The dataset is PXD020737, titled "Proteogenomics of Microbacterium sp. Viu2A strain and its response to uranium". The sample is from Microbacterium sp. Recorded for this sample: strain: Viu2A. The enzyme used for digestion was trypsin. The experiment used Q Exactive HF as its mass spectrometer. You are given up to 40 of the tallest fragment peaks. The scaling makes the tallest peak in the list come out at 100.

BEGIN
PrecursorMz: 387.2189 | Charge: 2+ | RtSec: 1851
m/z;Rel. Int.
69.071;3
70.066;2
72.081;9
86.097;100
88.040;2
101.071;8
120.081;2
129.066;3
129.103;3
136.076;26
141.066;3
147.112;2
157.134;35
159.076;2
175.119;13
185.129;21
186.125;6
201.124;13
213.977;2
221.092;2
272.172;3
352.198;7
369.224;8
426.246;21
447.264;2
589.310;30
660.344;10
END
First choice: IAYGPPR - confident, 99%
PTMs: none; Formula: C36H56N10O9; Calculated mass: 772.4232 Da; Protein match: Glutamate--tRNA ligase (gltX, A0A4Y4B246); Location: 458-464; Order not fixed by the main ion series: none
Marked peaks:
y1	175.119
y2	272.172
y3	369.224
y4	426.246
y5	589.310
y6	660.344
b2	185.129
y3-NH3	352.198
a2	157.134
internal YG	221.092
imm P	70.066
imm L/I	86.097
imm Y	136.076